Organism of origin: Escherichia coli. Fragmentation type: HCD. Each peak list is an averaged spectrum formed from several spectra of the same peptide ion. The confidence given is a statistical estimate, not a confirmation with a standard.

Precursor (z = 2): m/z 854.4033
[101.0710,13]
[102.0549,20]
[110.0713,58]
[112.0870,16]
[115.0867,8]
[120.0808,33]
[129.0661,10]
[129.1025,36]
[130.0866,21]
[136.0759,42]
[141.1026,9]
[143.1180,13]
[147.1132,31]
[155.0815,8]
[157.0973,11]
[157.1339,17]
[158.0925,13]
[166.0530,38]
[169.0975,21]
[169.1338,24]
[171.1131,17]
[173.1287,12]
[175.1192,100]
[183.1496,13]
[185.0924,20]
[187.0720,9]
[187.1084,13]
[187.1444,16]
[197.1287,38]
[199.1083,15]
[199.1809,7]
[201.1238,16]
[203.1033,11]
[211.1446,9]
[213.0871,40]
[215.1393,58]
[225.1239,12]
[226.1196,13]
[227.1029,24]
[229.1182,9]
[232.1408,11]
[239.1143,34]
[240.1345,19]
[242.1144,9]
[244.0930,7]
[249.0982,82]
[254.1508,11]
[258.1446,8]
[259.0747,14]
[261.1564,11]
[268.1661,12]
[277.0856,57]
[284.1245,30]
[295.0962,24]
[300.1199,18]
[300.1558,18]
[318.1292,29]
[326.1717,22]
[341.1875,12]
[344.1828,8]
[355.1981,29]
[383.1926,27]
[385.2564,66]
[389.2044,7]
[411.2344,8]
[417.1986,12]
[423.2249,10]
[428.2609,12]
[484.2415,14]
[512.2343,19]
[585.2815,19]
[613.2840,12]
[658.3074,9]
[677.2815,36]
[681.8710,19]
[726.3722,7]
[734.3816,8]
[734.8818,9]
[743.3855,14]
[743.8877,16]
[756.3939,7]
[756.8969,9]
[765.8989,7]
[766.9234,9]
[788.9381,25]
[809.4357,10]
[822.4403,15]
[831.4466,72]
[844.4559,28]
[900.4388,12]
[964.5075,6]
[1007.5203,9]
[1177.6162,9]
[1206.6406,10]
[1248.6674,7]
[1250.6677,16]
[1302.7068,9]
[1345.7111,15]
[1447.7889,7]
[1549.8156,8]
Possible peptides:
* TTDVTGTIELPEGVEM(ox) (confidence 90%)
Mods: oxidation on M16; Formula: C71H118N16O30S; Calculated mass: 1706.7920 Da; Intensity explained: 16%; Residues whose order the peaks leave open: T5-L10, P11-V14
Ion assignments: 102.0549: imm E | 166.0530: y1 | 185.0924: b2-H2O | 203.1033: b2 | 277.0856: y2-H2O | 295.0962: y2 | 300.1199: b3-H2O | 318.1292: b3 | 389.2044: a4 | 417.1986: b4 | 613.2840: y6-CH4SO | 658.3074: b7-H2O | 677.2815: y6 | 726.3722: y7-CH4SO | 900.4388: b9-H2O